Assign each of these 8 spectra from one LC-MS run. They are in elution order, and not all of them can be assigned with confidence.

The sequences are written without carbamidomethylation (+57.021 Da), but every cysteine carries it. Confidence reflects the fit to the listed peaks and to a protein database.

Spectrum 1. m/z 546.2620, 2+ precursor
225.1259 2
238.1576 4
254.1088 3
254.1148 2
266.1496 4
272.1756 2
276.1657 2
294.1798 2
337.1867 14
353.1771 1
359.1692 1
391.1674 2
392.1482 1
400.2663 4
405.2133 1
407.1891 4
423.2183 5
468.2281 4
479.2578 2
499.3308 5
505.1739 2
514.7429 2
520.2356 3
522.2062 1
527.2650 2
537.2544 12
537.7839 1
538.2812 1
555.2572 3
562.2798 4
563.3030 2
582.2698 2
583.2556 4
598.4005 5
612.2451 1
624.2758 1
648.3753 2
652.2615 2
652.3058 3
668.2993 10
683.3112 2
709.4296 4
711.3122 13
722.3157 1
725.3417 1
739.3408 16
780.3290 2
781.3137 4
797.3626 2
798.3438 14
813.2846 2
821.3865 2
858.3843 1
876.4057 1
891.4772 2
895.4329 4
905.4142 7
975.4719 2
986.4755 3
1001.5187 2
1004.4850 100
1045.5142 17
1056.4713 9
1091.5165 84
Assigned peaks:
* 254.11 = b3+
* 294.18 = y2+
* 353.18 = b4+
* 405.21 = y3-H2O+
* 407.19 = b5-NH3+
* 423.22 = y3+
* 520.24 = y4-NH3+
* 527.27 = a6+
* 537.25 = precursor-H2O++
* 555.26 = b6+
* 668.30 = y5+
* 722.32 = y6-NH3+
* 739.34 = y6+
* 780.33 = b8-H2O+
* 781.31 = b8-NH3+
* 798.34 = b8+
* 821.39 = y7-NH3+
* 895.43 = y8+
* 1091.52 = precursor+
Interpretation: N[Ammonia-loss]VGVAMNEFK
ID confidence: moderate, 75%

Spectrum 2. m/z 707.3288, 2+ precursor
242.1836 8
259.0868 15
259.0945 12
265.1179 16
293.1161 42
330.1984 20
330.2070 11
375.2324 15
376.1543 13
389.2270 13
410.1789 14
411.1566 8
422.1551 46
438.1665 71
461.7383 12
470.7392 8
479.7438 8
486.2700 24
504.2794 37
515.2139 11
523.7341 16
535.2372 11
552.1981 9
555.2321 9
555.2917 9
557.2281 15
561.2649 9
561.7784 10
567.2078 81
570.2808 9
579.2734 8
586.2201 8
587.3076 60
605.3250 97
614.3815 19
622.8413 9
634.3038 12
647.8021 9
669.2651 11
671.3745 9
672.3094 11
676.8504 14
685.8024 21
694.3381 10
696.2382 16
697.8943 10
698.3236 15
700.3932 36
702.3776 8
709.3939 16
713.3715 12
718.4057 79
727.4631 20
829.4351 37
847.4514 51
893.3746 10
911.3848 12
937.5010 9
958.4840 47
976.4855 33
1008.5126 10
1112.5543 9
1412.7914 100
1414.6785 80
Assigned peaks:
* 265.12 = a2+
* 293.12 = b2+
* 375.23 = y3+
* 438.17 = b3-H2O+
* 470.74 = y8-H2O++
* 479.74 = y8++
* 486.27 = y4-H2O+
* 504.28 = y4+
* 567.21 = b4+
* 587.31 = y5-H2O+
* 605.33 = y5+
* 634.30 = y10-NH3++
* 696.24 = b5+
* 698.32 = precursor-H2O++
* 700.39 = y6-H2O+
* 718.41 = y6+
* 829.44 = y7-H2O+
* 847.45 = y7+
* 958.48 = y8+
Interpretation: EYYE[Dehydrated]ELTETVR
ID confidence: very low, 30%
Alternatives: EYYEELT[Dehydrated]ETVR (very low, 25%); EYYEE[Dehydrated]LTETVR (very low, 25%); E[Dehydrated]YYEELTETVR (very low, 5%)
Localization is not certain.

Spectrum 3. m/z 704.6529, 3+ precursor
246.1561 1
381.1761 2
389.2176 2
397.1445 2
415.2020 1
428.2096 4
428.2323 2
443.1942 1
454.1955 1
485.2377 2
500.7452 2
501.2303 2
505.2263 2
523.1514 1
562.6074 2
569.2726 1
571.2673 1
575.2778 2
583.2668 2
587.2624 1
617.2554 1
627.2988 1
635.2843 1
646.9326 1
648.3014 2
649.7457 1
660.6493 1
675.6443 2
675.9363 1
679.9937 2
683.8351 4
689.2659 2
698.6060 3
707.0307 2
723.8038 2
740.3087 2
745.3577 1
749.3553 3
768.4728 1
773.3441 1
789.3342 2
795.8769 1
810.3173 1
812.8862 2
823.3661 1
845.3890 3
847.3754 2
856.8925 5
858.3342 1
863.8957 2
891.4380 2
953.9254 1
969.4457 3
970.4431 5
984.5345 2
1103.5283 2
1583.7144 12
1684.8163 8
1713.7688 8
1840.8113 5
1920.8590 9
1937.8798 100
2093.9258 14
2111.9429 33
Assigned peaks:
* 246.16 = y2+
* 505.23 = y9++
* 583.27 = y10++
* 675.64 = y18+++
* 856.89 = y15++
* 969.45 = y17++
* 1103.53 = b10+
* 1583.71 = y14+
* 1840.81 = y16+
* 1920.86 = y17-NH3+
* 1937.88 = y17+
* 2111.94 = precursor+
Interpretation: SSPQESMLSRPDFSMADAR
ID confidence: moderate, 65%

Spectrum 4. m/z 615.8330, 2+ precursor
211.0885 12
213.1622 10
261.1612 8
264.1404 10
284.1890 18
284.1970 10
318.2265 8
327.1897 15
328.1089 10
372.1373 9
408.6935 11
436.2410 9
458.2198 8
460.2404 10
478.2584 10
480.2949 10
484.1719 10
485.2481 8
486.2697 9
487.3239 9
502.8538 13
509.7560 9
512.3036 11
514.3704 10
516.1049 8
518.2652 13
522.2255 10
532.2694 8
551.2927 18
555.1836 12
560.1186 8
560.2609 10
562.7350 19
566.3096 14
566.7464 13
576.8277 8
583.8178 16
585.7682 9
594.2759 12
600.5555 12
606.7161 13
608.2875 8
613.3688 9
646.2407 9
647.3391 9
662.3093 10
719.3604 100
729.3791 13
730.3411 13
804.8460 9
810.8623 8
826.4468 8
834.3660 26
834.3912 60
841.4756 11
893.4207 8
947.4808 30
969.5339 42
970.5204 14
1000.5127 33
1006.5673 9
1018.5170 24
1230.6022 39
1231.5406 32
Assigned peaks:
* 485.25 = b4-NH3+
* 613.37 = y5+
* 841.48 = y7+
* 969.53 = y8+
Interpretation: M[Oxidation]IQLDEPVLR at M+1
ID confidence: low, 55%

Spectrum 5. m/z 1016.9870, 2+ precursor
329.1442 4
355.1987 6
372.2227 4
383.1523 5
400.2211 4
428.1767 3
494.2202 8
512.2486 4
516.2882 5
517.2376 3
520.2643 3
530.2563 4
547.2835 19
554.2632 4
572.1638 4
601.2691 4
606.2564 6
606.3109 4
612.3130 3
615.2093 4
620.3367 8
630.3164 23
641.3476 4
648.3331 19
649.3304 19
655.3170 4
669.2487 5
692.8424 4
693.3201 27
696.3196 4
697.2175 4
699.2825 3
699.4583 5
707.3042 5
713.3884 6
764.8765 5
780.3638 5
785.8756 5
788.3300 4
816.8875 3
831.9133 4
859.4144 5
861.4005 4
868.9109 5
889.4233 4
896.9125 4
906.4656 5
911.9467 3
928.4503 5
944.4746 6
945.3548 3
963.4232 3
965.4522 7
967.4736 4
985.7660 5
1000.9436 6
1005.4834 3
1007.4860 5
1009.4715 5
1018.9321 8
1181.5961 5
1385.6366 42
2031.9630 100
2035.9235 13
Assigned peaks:
* 372.22 = a4+
* 400.22 = b4+
* 530.26 = b5-NH3+
* 547.28 = b5+
* 606.26 = y5+
* 620.34 = a6+
* 630.32 = b6-H2O+
* 648.33 = b6+
* 693.32 = y14++
* 707.30 = y6+
* 859.41 = y8-H2O+
* 1005.48 = y10+
* 1385.64 = y14+
Interpretation: ANLTFTPPADGAAVTMQN[Deamidated]GR
ID confidence: moderate, 80%

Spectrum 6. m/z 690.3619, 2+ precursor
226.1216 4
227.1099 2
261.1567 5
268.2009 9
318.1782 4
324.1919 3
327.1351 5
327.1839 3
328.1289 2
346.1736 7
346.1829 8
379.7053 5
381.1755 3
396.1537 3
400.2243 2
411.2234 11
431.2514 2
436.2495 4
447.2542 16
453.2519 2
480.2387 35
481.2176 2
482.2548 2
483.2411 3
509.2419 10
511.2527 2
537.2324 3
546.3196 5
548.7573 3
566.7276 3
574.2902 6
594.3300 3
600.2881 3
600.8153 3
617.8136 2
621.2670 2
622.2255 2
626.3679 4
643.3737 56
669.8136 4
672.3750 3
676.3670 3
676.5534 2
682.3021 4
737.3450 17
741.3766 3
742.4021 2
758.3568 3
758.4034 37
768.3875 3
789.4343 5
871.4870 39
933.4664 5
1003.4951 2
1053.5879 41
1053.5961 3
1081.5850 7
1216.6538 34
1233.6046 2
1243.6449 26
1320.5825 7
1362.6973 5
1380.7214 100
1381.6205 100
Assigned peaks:
* 261.16 = y2+
* 327.14 = b2+
* 346.17 = YS[Dehydrated]I internal
* 379.71 = y7++
* 396.15 = b3+
* 411.22 = S[Dehydrated]IID internal
* 436.25 = y8++
* 447.25 = y4+
* 509.24 = b4+
* 546.32 = y5+
* 643.37 = y6+
* 737.35 = b6+
* 741.38 = y7-NH3+
* 758.40 = y7+
* 871.49 = y8+
* 933.47 = b8+
* 1053.60 = y10+
* 1216.65 = y11+
* 1233.60 = b11+
Interpretation: YYS[Dehydrated]IIDPVSVNK
ID confidence: high, 90%
Error: -2.9 ppm
Cleavages seen: 10 of 11

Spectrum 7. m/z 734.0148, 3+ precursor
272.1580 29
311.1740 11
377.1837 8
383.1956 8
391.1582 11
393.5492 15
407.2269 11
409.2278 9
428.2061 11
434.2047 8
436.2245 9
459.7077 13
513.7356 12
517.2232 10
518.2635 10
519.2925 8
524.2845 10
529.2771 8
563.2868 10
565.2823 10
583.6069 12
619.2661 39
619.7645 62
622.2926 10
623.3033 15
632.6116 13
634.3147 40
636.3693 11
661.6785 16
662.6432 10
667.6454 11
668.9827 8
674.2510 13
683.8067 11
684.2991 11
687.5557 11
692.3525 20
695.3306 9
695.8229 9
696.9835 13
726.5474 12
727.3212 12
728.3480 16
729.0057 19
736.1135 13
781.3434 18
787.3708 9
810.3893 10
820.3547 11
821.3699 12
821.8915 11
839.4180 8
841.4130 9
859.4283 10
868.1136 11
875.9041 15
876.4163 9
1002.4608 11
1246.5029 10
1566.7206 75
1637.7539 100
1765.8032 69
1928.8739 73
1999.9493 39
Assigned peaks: nothing assigned
Interpretation: unassigned

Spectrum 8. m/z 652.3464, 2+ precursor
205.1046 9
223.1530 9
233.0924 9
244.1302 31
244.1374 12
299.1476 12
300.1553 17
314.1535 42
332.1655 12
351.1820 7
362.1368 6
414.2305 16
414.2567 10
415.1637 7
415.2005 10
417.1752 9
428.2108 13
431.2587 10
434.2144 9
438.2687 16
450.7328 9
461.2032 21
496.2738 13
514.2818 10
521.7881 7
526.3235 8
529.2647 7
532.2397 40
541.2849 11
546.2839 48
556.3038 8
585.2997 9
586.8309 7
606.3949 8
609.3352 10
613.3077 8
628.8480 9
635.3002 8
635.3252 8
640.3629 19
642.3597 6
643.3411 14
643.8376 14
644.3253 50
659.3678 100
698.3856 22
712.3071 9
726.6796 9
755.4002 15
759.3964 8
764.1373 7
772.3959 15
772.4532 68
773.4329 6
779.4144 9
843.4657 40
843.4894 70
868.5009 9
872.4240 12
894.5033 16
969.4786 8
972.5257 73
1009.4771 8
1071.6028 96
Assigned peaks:
* 233.09 = b2+
* 300.16 = VEA internal
* 314.15 = b3-H2O+
* 332.17 = b3+
* 414.23 = y4-NH3+
* 431.26 = y4+
* 461.20 = b4+
* 529.26 = y5-NH3+
* 532.24 = b5+
* 546.28 = y5+
* 586.83 = y11++
* 643.34 = precursor-H2O++
* 643.84 = precursor-NH3++
* 659.37 = y6+
* 772.45 = y7+
* 843.49 = y8+
* 972.53 = y9+
* 1071.60 = y10+
Interpretation: MTVEALLN[Deamidated]QVGK
ID confidence: very high, 98%
Error: -5.4 ppm
Cleavages seen: 8 of 11

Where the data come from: Material from Akkermansia muciniphila ATCC BAA-835 was analysed. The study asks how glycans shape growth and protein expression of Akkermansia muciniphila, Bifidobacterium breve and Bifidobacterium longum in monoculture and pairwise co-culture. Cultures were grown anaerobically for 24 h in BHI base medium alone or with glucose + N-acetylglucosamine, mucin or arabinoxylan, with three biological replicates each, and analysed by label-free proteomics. Digestion was done with trypsin. The mass spectrometer used for acquisition was timsTOF Pro.